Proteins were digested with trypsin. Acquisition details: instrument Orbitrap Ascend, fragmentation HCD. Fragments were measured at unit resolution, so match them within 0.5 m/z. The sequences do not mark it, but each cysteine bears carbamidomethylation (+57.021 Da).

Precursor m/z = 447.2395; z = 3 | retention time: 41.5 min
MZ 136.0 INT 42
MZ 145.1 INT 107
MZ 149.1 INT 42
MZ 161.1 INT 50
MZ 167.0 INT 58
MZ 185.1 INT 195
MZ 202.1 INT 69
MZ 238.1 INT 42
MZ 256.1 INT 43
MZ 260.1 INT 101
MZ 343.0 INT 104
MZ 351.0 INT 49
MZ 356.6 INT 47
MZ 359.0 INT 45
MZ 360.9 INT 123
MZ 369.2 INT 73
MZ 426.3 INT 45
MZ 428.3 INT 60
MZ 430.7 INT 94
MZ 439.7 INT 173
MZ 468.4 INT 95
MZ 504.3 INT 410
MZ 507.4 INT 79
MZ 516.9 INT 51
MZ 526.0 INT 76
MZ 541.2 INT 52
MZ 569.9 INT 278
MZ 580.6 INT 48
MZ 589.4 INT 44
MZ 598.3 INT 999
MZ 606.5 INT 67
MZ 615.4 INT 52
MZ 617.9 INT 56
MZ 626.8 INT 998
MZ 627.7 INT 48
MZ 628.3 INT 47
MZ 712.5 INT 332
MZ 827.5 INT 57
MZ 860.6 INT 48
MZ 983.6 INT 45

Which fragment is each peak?
185.1 (y(1) +R[Label:13C(6)15N(4)]) | 256.1 (y(2) +A) | 369.2 (y(3) +L) | 468.4 (y(4) +V) | 615.4 (y(5) +F) | 712.5 (y(6) +P) | 439.7 (y(7)++ +R[Label:13C(6)15N(4)]) | 504.3 (y(8)++ +E) | 598.3 (y(10)++ +GM) | 626.8 (y(11)++ +G) | 145.1 (b(2) +SG) | 202.1 (b(3) +G) | 628.3 (b(6) +MER[Label:13C(6)15N(4)]) | 238.1 (y(2)-H2O) | 589.4 (y(10)-H2O++) | 617.9 (y(11)-H2O++)

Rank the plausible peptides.
SGGMER[Label:13C(6)15N(4)]PFVLAR[Label:13C(6)15N(4)] (secure, 99%)